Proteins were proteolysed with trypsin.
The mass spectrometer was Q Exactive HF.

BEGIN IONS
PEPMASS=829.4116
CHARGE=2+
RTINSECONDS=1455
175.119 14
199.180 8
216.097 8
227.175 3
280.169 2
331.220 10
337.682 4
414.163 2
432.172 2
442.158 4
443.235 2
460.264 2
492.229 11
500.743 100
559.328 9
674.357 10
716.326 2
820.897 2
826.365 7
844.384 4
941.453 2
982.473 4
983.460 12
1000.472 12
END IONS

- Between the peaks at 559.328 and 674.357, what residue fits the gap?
  That is a gap of 115.029, so it matches aspartate (D) (residue mass 115.027).

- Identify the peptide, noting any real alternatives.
  1. ILTNTDPNDDVERR (almost certain)

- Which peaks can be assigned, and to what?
  175.119: y1+ | 199.180: a2+ | 216.097: internal TN | 227.175: b2+ | 331.220: y2+ | 432.172: internal TNTD | 442.158: internal DPND | 443.235: y3-NH3+ | 460.264: y3+ | 492.229: y8-NH3++ | 500.743: y8++ | 559.328: y4+ | 674.357: y5+ | 716.326: y12++ | 820.897: parent-NH3++ | 982.473: y8-H2O+ | 983.460: y8-NH3+ | 1000.472: y8+